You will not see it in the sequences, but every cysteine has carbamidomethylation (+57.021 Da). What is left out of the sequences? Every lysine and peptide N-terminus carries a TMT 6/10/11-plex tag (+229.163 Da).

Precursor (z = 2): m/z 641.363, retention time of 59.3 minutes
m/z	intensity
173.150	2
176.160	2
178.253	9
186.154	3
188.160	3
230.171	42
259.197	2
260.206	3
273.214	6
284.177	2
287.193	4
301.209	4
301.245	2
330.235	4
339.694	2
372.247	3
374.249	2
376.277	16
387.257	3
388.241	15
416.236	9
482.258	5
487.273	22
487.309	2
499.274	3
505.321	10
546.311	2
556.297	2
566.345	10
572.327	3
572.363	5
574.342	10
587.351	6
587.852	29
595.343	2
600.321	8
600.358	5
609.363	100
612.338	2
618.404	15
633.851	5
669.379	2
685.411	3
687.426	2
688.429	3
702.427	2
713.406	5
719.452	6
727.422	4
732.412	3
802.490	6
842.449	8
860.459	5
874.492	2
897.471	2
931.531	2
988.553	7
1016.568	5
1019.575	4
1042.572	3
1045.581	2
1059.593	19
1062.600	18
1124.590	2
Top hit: GEM[Oxidation]TIEK
Estimated confidence: 0.99
Mods: oxidation on M3; Molecular formula: C49[13C]8H98N10[15N]2O18S; Calculated monoisotopic mass: 1280.7052 Da; Source protein: PEGA domain-containing protein (Dhaf_4294, B8FUM9); Location: 77-83; Observed mass: 1280.711 Da
Assignments:
ion	m/z
parent-CH4SO 2+	609.363
cleaved tag	230.171
y1	376.277
y3	618.404
a2	388.241
y2	505.321
b2	416.236
b6-CH4SO	842.449
b4-CH4SO	600.321
y4	719.452
y5-CH4SO	802.490
b5-CH4SO	713.406
b1	287.193
b3-CH4SO	499.274
a1	259.197
y2-H2O	487.309
y6-CH4SO	931.531
y4-NH3	702.427

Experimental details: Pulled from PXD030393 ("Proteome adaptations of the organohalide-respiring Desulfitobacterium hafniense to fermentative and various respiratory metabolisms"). The sample was prepared from Desulfitobacterium hafniense DCB-2. Recorded for this sample: strain: DCB-2; material: cells; extract: OFF-Gel peptide fraction; fraction: 02. Cleaved with trypsin. The mass spectrometer used was Orbitrap Fusion Lumos, with HCD as the fragmentation method.